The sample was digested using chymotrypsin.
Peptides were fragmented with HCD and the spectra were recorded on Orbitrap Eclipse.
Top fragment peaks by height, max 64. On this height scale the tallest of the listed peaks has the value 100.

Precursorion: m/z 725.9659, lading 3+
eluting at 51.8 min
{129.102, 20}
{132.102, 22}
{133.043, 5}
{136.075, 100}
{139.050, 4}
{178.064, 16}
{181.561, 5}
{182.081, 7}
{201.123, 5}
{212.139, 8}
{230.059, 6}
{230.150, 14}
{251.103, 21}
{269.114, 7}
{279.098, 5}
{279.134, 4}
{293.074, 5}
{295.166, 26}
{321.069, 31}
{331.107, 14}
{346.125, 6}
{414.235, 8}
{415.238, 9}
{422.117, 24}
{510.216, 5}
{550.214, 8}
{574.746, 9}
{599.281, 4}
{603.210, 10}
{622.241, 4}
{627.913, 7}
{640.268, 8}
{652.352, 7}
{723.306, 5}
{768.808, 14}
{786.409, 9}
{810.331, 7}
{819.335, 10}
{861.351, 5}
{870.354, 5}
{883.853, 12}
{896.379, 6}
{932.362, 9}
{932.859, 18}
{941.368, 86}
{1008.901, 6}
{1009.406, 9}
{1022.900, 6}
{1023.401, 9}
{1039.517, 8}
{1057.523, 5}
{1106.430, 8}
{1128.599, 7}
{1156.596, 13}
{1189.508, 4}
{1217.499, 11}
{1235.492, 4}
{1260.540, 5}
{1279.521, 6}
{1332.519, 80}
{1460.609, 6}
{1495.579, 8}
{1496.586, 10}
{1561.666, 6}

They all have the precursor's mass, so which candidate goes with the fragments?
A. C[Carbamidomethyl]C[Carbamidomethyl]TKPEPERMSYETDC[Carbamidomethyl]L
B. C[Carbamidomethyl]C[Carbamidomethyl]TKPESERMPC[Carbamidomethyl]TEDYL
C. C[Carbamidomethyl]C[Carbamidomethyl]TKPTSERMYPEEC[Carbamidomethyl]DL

Candidate B, C[Carbamidomethyl]C[Carbamidomethyl]TKPESERMPC[Carbamidomethyl]TEDYL. Matched b and y fragment ions: 5 for A, 13 for B and 5 for C.

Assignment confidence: 0.99
Interpreted peaks: y1 at 132.102, a1 at 133.043, Imm-Y at 136.075, int(TK-H2O) at 212.139, int(TK) at 230.150, int(DY-CO) at 251.103, int(DY) at 279.098, a2 at 293.074, y2 at 295.166, b2 at 321.069, int(ESE) at 346.125, b3 at 422.117, b4 at 550.214, b9(2+) at 574.746, int(PESER) at 599.281, int(PC[Carbamidomethyl]TED) at 603.210, b10(2+) at 640.268, b12(2+) at 768.808, b13-H2O(2+) at 810.331, b13(2+) at 819.335, b14(2+) at 883.853, b15-H2O(2+) at 932.362, b15-NH3(2+) at 932.859, b15(2+) at 941.368, b16(2+) at 1022.900, b16(2+) iso1 at 1023.401, b10 at 1279.521